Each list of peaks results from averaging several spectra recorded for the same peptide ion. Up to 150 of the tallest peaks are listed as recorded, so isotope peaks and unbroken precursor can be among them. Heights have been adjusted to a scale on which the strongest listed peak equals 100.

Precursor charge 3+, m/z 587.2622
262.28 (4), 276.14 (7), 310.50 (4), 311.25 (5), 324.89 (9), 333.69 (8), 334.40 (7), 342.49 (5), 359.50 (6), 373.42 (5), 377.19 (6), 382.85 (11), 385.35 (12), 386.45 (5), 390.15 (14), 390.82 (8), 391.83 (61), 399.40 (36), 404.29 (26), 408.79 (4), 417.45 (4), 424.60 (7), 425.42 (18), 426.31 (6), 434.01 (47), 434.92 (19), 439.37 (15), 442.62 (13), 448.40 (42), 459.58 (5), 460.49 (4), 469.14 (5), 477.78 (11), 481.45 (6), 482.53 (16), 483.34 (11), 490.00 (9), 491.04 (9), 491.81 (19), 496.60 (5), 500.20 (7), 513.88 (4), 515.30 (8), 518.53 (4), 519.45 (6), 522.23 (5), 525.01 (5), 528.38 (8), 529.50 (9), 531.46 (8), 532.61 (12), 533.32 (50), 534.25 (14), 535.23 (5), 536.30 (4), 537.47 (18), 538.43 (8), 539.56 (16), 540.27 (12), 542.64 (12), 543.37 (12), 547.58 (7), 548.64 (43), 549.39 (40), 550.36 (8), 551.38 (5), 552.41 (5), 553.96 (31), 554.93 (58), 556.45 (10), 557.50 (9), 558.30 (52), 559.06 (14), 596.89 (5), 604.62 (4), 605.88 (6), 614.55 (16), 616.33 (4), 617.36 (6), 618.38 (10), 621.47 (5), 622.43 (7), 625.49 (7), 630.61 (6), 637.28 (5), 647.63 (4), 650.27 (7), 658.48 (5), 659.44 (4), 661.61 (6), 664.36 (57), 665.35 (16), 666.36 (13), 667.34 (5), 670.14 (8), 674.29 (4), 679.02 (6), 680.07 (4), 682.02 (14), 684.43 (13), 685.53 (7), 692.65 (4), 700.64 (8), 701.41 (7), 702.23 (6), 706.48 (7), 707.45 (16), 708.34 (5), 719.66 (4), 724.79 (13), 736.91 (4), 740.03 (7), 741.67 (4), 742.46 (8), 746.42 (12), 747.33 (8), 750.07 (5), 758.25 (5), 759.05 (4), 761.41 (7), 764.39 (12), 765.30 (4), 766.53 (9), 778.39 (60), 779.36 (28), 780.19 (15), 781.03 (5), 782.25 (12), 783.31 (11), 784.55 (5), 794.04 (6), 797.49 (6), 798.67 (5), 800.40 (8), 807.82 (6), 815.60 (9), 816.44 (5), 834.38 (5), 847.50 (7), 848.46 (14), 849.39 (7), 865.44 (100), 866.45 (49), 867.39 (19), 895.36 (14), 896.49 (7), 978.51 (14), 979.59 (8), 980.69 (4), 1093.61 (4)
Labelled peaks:
y4	404.29
y5 +E	533.32
y6 +M	664.36
y7 +N	778.39
y8 +S	865.44
y9 +I	978.51
y9 2+	490.00
y10 +D	1093.61
b6	782.25
b6 2+	391.83
b7 +I	895.36
b7 2+	448.40
b8 2+ +S	491.81
b9 2+ +N	548.64
b10 2+ +M	614.55
b12 2+ +EG	707.45
y5-H2O	515.30
b7-H3PO4 2+	399.40
b12-H3PO4 2+	658.48
b7-H2O 2+ or b12-H3PO4 3+	439.37
parent-H3PO4 3+	554.93
y5 M+1	534.25
y6 M+1	665.35
y7 M+1	779.36
y8 M+1	866.45
b7 M+1	896.49
y9 M+1	979.59
Candidate peptides: {"HKS[Phospho]FSDISNMEGSLK": "50%", "HKSFS[Phospho]DISNMEGSLK": "50%"}
The doubt is over which residue is modified.

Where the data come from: Organism of origin: Plasmodium falciparum. Fragmentation = CID. Fragment masses are of low resolution, good to about 0.5 m/z.